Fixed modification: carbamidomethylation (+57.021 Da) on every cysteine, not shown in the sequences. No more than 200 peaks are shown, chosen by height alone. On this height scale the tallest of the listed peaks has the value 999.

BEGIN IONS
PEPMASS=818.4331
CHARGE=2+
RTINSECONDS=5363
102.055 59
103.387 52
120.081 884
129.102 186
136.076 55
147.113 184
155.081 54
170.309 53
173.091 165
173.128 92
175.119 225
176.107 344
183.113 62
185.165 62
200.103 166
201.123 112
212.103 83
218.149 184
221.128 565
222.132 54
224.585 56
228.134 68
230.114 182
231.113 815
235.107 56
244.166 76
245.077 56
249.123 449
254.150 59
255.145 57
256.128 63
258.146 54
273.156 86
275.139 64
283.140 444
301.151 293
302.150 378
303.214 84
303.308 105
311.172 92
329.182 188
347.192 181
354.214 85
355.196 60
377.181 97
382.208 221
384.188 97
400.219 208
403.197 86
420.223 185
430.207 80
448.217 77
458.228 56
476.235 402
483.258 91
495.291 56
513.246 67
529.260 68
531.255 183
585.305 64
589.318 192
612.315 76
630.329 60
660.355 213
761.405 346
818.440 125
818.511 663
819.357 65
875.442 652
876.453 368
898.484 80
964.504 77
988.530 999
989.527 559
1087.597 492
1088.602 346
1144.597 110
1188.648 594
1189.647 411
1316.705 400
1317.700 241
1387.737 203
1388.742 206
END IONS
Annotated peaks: 147.113 -> y(1), 218.149 -> y(2), 347.192 -> y(3), 476.235 -> y(4), 589.318 -> y(5), 660.355 -> y(6), 875.442 -> y(8), 988.530 -> y(9), 1087.597 -> y(10), 1188.648 -> y(11), 1316.705 -> y(13), 1387.737 -> y(14), 249.123 -> b(2), 377.181 -> b(4), 448.217 -> b(5), 129.102 -> y(1)-H2O, 201.123 -> y(2)-NH3, 329.182 -> y(3)-H2O, 458.228 -> y(4)-H2O, 231.113 -> b(2)-H2O, 302.150 -> b(3)-H2O, 430.207 -> b(5)-H2O, 531.255 -> b(6)-H2O, 630.329 -> b(7)-H2O, 221.128 -> a(2), 420.223 -> a(5), 155.081 -> internal TA-H2O, 173.091 -> internal TA, 200.103 -> internal AGA, 212.103 -> internal TAG-H2O, 228.134 -> internal IN, 230.114 -> internal TAG, 301.151 -> internal TAGA, 400.219 -> internal INTA, 102.055 -> imm E, 120.081 -> imm F, 222.132 -> a(2) isotope, 876.453 -> y(8) isotope, 989.527 -> y(9) isotope, 1088.602 -> y(10) isotope, 1189.647 -> y(11) isotope, 1317.700 -> y(13) isotope, 1388.742 -> y(14) isotope
Sequence: FTAGATVINTAIEEAK (near certain, 99%)
Mods: none | Calculated mass: 1634.8516 Da | Error: +0.1 ppm | Bonds covered: 13 of 15 | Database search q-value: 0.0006 | Measured neutral mass: 1634.852 Da | Residues the ladder does not order: F1-T2, N9-T10

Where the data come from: Digestion: trypsin. The mass spectrometer was Q Exactive HF.